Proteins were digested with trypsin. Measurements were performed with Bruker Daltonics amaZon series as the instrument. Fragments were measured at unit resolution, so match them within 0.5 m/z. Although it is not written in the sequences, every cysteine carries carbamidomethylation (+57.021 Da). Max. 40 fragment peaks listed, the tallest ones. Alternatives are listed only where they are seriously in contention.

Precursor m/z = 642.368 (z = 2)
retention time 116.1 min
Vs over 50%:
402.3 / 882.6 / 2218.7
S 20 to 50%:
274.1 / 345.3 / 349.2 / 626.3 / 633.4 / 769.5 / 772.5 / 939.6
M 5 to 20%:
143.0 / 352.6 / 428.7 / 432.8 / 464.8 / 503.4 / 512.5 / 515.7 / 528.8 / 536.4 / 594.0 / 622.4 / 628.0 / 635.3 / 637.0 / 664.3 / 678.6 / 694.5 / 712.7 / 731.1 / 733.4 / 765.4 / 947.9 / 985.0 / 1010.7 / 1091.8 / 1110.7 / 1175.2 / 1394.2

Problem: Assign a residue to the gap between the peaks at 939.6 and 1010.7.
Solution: gap=71.1; residue=alanine (A); residue mass=71.0

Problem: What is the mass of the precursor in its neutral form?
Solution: 1282.721 Da. Working: subtract the proton mass 1.00728 from the m/z, then multiply by 2.

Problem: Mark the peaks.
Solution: 345.3 -> y3, 402.3 -> y4, 772.5 -> y7, 512.5 -> b5, 769.5 -> b7, 882.6 -> b8, 939.6 -> b9, 1010.7 -> b10, 622.4 -> b6-H2O, 1091.8 -> b11-H2O, 143.0 -> a2, 633.4 -> p-H2O^2+

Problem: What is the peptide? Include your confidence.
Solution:
* GIEVIQEIGAVR 98%

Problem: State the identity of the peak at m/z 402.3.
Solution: The annotation at m/z 402.3 is y4, which stands for the last 4 residues (GAVR), charge 1+.